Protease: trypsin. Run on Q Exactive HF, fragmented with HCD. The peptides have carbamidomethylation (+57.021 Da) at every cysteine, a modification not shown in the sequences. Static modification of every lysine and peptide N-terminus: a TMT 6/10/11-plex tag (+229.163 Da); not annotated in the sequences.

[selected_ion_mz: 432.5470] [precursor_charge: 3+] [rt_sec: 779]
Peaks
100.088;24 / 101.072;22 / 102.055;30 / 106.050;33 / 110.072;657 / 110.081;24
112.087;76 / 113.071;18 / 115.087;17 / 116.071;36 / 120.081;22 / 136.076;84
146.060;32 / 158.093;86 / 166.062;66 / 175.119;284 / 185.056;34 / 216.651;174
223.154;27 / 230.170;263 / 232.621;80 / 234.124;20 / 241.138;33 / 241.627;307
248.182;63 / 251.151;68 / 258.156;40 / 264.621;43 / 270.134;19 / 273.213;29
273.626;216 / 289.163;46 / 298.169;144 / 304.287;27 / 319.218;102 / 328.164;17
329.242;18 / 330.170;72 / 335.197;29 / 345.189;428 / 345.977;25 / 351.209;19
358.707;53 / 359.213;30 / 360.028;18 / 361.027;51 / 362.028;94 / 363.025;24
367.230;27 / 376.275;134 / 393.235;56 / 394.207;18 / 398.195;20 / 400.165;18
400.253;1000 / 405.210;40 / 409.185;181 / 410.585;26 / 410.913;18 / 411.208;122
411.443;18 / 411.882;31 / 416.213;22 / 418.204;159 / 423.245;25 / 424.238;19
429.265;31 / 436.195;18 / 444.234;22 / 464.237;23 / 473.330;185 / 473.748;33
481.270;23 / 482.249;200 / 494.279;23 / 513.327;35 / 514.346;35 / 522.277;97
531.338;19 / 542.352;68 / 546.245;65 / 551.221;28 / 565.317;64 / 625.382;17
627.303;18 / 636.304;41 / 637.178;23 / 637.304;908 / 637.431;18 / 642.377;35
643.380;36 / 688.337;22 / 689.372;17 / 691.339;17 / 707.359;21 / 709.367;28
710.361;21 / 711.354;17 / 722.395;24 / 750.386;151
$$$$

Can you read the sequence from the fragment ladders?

The precursor at m/z 432.5470 with charge 3+ has a neutral mass of 1294.619 Da.

Beginning at water plus a proton (19.018), read the y ions from the C-terminus:
y1 175.119: +156.101 = R
y3 409.185: +234.066 = tentatively M(+15.99) + S, order unknown
y4 546.245: +137.060 = H
Between the last y ion and the whole peptide (MH+): 749.38 = an open gap

Stepping through the b ions from the N-terminus, beginning from a proton (1.007):
b1 393.235: +392.228 = Y with the terminal +229.16
b2 522.277: +129.042 = E
b3 637.304: +115.027 = D
b4 750.386: +113.082 = L/I

So far the sequence reads YEDLH[234.066]R, with masses in place of the unread parts. Read L as L or I.

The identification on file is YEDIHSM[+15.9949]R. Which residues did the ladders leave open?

Gap 234.066 -> SM[+15.9949] (234.067)
The peptide's calculated mass is 1294.618 Da.

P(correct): 99%
Interpreted peaks: 175.119 -> y1 | 409.185 -> y3 | 546.245 -> y4 | 273.626 -> y4++ | 330.170 -> y5++ | 393.235 -> b1 | 522.277 -> b2 | 637.304 -> b3 | 750.386 -> b4 | 444.234 -> b5++ | 158.093 -> y1-NH3 | 258.156 -> y2-CH4SO | 345.189 -> y3-CH4SO | 482.249 -> y4-CH4SO | 241.627 -> y4-CH4SO++ | 264.621 -> y4-H2O++ | 298.169 -> y5-CH4SO++ | 710.361 -> y6-CH4SO | 494.279 -> a2 | 722.395 -> a4 | 102.055 -> Imm-E | 110.072 -> Imm-H | 112.087 -> Imm-R-NH3 | 136.076 -> Imm-Y | 230.170 -> intact tag